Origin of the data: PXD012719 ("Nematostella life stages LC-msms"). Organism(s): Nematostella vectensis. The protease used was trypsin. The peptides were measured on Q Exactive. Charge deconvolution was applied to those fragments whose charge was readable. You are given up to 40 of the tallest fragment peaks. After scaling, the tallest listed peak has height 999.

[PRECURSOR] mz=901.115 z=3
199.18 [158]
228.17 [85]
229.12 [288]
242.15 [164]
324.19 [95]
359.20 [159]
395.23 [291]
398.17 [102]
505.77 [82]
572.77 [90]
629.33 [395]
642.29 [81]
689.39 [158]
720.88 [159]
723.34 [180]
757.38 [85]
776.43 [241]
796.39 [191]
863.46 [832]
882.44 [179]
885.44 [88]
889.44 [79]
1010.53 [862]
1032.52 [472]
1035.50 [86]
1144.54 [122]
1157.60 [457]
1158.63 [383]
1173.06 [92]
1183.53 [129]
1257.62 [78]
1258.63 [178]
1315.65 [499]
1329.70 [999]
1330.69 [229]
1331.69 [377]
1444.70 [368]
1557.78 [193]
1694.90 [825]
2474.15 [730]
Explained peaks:
- y6, 689.39
- y7 +S, 776.43
- y8 +S, 863.46
- y9 +F, 1010.53
- y9++, 505.77
- y10 +F, 1157.60
- y11 +T, 1258.63
- y12 +G, 1315.65
- y13 +E, 1444.70
- y14 +I, 1557.78
- y21++, 1173.06
- y22 +E, 2474.15
- b2 +VK, 228.17
- b6, 629.33
- b7 +Q, 757.38
- b8 +Q, 885.44
- b10 +MQ, 1144.54
- b10++, 572.77
- b11 +I, 1257.62
- int. QI, 242.15
Suggested sequence: VKENSAQQMQIEGTFFSSGETVKR
How sure: very strong, 99%
Formula: C115H185N33O40S
Monoisotopic mass: 2700.3177 Da
Intensity explained: 51%
Bonds covered: 14 of 23
Taxon: Nematostella vectensis
Residues the ladder does not order: V1-K2, N4-A6, M9-Q10, G19-R24